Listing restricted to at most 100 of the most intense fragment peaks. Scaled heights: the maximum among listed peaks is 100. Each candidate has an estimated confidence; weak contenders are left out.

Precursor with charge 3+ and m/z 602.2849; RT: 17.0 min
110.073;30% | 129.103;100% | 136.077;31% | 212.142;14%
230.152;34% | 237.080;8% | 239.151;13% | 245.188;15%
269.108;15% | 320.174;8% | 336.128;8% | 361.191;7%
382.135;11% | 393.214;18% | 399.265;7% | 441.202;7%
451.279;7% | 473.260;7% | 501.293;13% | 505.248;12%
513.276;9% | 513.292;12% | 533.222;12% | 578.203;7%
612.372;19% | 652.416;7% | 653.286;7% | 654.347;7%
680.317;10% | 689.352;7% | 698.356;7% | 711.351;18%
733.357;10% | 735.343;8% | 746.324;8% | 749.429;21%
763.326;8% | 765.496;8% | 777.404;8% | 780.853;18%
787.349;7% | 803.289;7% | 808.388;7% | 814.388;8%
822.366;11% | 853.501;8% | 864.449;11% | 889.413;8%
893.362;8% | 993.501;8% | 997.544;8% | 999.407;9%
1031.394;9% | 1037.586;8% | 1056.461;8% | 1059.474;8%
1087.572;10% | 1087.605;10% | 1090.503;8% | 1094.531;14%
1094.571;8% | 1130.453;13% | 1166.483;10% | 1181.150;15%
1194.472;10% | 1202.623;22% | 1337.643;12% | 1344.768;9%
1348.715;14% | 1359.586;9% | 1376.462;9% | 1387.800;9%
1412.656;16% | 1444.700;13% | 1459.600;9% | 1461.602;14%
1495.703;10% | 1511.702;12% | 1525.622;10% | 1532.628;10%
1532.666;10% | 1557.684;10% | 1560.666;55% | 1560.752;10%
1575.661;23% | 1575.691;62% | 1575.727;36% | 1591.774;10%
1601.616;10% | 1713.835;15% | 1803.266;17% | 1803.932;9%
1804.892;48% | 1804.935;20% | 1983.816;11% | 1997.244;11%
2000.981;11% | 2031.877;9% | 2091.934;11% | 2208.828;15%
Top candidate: TKYGNM[Oxidation]TEDHVMHLL (almost certain, 99%)
Monoisotopic mass: 1803.8284 Da; Mass error: +2.5 ppm; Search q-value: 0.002; Source protein: HLA class II histocompatibility antigen gamma chain (CD74, P04233); Species: Homo sapiens; Order not shown by the fragments: T1-K2, G4-M6, M12-H13
Peak annotations:
110.073,imm H
136.077,imm Y
212.142,b2-H2O
230.152,b2
245.188,y2
382.135,int EDH
393.214,b3
505.248,int HVMH
513.292,y4
612.372,y5
749.429,y6
780.853,b13^2+
864.449,y7
993.501,y8
1056.461,b9
1094.531,y9
1337.643,y11-H2O
1412.656,y12
1511.702,y13-CH4SO
1532.666,a13
1557.684,y13-H2O
1560.666,b13
1575.691,y13

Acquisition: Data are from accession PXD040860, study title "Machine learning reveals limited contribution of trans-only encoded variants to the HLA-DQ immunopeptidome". Source species: Homo sapiens. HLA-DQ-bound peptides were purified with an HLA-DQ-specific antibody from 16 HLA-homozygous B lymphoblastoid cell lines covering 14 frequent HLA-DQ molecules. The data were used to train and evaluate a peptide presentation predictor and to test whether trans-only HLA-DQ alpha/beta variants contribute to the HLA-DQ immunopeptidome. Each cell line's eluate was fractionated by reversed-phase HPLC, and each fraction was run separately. Peptides analyzed as is, no protease digest. Measured on TripleTOF 5600.